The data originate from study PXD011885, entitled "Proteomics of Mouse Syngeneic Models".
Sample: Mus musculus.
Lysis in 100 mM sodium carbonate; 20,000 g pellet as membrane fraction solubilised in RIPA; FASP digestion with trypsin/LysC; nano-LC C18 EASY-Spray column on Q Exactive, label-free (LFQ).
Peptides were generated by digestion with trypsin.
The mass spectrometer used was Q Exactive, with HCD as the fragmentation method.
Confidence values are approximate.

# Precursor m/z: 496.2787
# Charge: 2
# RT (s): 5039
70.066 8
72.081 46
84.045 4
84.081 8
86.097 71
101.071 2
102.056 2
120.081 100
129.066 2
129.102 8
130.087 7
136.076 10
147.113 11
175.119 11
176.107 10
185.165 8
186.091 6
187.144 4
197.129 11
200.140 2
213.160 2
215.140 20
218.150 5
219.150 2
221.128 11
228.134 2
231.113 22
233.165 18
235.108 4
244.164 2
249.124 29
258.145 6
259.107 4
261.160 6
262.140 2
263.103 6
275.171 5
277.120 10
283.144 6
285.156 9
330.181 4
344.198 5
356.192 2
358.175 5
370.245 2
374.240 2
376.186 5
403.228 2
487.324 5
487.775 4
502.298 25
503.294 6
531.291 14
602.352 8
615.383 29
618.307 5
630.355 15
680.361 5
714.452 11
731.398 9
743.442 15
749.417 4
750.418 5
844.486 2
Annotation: imm(V) at 72.081 | imm(E-H2O) at 84.045 | imm(K-NH3) at 84.081 | imm(L/I) at 86.097 | imm(Q) at 101.071 | a1 at 102.056 | imm(F) at 120.081 | y1-H2O at 129.102 | y1-NH3 at 130.087 | y1 at 147.113 | int(LV-CO) at 185.165 | int(VQ-CO) at 200.140 | int(LV) at 213.160 | a2 at 215.140 | int(VQ) at 228.134 | int(IF-CO) at 233.165 | int(FD-CO) at 235.108 | y4++ at 244.164 | y2-NH3 at 258.145 | int(IF) at 261.160 | int(FD) at 263.103 | y2 at 275.171 | y3 at 374.240 | int(IFD) at 376.186 | y4 at 487.324 | y5 at 602.352 | b5 at 618.307 | y6 at 749.417 | y7-H2O at 844.486
Suggested sequence: EIFDLVQK
Probability: 0.99
Modifications: none | Monoisotopic mass: 990.5386 Da | Mass error: +4.3 ppm | Share of listed intensity explained: 54% | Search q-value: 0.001 | Source protein: E3 ubiquitin-protein ligase RNF149 (Rnf149, Q3U2C5) | Protein positions: 166-173 | Order not shown by the fragments: E1-I2